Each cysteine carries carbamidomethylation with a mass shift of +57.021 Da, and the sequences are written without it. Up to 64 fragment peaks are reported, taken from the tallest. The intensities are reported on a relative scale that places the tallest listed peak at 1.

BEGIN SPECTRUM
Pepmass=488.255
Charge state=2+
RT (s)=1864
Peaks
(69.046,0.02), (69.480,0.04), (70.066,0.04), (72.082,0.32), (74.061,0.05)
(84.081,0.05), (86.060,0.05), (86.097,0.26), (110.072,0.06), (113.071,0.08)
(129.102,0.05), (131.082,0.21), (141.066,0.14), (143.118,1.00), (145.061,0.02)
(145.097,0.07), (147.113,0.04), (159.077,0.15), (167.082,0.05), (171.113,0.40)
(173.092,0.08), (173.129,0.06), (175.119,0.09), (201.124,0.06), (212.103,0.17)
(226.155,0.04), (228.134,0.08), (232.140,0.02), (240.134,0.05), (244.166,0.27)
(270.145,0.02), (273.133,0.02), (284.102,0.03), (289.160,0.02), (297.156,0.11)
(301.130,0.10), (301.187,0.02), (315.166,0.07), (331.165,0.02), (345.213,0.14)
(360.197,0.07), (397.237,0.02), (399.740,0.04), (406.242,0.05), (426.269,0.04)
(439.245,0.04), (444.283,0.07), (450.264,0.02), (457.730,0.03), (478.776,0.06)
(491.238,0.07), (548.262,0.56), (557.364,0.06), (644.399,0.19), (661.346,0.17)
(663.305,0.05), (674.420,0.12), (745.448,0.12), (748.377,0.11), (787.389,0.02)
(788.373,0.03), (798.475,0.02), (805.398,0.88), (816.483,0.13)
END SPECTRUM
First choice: AVGSIGMANR (confidence 0.99)
Molecular formula: C39H70N14O13S
Calculated mass: 974.4967 Da
Intensity explained: 59%
Bond coverage: 8 of 9
Measured neutral mass: 974.495 Da
Order not fixed by the main ion series: A1-V2
Fragment ions: 72.082 = imm. V | 86.097 = imm. L/I | 143.118 = a2 | 145.061 = int(GS) | 171.113 = b2 | 173.129 = int(SI-CO) | 175.119 = y1 | 201.124 = int(SI) | 228.134 = b3 | 289.160 = y2 | 297.156 = b4-H2O | 315.166 = b4 | 360.197 = y3 | 491.238 = y4 | 548.262 = y5 | 661.346 = y6 | 748.377 = y7 | 787.389 = y8-H2O | 788.373 = y8-NH3 | 805.398 = y8

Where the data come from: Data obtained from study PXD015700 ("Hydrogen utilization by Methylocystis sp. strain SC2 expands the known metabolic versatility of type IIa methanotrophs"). The sample comes from Methylocystis hydrogenophila. Sample conditions: strain: SC2; material: cells. Cleavage enzyme: trypsin. Tandem mass spectra were obtained on Q Exactive.